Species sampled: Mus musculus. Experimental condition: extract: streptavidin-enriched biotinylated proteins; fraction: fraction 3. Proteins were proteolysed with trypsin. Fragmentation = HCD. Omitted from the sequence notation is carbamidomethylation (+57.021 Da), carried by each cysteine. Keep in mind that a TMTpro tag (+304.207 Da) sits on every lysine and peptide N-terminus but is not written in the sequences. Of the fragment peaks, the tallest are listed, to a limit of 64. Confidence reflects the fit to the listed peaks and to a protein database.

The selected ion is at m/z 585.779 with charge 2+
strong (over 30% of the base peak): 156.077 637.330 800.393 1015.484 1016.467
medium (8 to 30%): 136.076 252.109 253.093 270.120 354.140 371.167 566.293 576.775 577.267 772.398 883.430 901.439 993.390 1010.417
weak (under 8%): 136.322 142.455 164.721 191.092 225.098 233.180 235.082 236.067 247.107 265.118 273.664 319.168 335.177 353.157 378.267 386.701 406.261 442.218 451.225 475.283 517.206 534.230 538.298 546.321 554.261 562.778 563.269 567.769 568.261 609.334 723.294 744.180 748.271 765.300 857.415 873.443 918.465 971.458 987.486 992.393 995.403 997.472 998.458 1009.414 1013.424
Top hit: TCAYTNH (confidence 99%)
Modified residues: only the fixed ones
Monoisotopic mass: 1169.5460 Da
Share of listed intensity explained: 76%
Bond coverage: 6 of 6
Measured neutral mass: 1169.543 Da
Peptide ends: one end was not made by the enzyme
Assignments: imm(Y) = 136.076, y1 = 156.077, int YT-H2O = 247.107, y2-H2O = 252.109, y2-NH3 = 253.093, int YT = 265.118, y2 = 270.120, y3-H2O = 353.157, y3-NH3 = 354.140, y3 = 371.167, a1 = 378.267, b1 = 406.261, y4-NH3 = 517.206, y4 = 534.230, a2 = 538.298, b2 = 566.293, precursor-H2O^2+ = 576.775, precursor-NH3^2+ = 577.267, a3 = 609.334, b3 = 637.330, y6-NH3 = 748.271, y6 = 765.300, a4 = 772.398, b4 = 800.393, a5 = 873.443, b5-H2O = 883.430, b5 = 901.439, a6 = 987.486, b6-H2O = 997.472, b6-NH3 = 998.458, b6 = 1015.484